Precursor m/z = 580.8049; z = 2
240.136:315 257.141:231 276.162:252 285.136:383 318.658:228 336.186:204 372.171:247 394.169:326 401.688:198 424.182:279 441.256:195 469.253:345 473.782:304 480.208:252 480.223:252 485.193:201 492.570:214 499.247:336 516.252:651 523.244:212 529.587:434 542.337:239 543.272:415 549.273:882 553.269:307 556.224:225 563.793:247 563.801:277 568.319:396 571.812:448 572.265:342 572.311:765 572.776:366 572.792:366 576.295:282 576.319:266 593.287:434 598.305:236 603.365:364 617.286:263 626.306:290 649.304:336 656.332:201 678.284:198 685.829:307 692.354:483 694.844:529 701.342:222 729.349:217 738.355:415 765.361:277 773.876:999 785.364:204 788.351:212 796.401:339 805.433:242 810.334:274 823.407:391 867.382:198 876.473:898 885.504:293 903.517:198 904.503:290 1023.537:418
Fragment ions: 593.287 (y7+) | 692.354 (y8+ +V) | 805.433 (y9+ +I) | 876.473 (y10+ +A) | 1023.537 (y11+ +F) | 285.136 (b2+ +HF) | 469.253 (b4+ +AI) | 568.319 (b5+ +V) | 257.141 (a2+) | 441.256 (a4+)
Candidate peptides:
1. HFAIVGSTGSGK (90%)
Mods: none; Precursor mass error: -2.9 ppm; Bond coverage: 5 of 11; Neutral mass: 1159.595 Da; Residues the ladder does not order: G6-K12

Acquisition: Species: Flavobacterium sp. F52. Experimental condition: strain: DSM2064 (UW101); material: whole cells; medium: minimal A medium with xyloglucan. Proteolytic enzyme: trypsin. The mass spectrometer used for acquisition was Orbitrap Fusion.